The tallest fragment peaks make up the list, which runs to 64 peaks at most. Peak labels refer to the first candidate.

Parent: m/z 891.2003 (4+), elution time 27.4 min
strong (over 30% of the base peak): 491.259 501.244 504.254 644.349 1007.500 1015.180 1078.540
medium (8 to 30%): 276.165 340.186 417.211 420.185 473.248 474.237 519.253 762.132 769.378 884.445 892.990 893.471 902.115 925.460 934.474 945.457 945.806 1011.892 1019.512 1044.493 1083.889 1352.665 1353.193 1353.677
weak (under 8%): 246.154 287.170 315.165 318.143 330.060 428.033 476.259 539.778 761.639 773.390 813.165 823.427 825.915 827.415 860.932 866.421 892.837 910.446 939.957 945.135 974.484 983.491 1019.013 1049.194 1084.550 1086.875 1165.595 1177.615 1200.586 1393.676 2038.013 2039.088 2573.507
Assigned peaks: y4 476.259 | y6 +PA 644.349 | y7 +E 773.390 | y8 +H 910.446 | y9 +P 1007.500 | y9(2+) 504.254 | y10 +A 1078.540 | y10(2+) 539.778 | y11 +V 1177.615 | y13 +DT 1393.676 | y24(2+) 1352.665 | y24(3+) 902.115 | y25(3+) +E 945.135 | y27(3+) +PI 1015.180 | b5 420.185 | b6 +V 519.253 | b6-H2O 501.244 | b19-H2O 2038.013 | b19-H2O(2+) 1019.512 | a6 491.259 | internal TGGV 315.165 | internal PIE 340.186
ID: GFTGGVPIEPETRPIW[Dioxidation]TNAIDTVAPHEPAPFGR
Match confidence: 30%
Measured neutral mass: 3560.772 Da

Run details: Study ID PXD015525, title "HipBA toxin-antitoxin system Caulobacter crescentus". Source organism: Caulobacter vibrioides NA1000. The protein sample was treated with trypsin for digestion. Fragmentation was carried out by HCD, with Q Exactive as the instrument.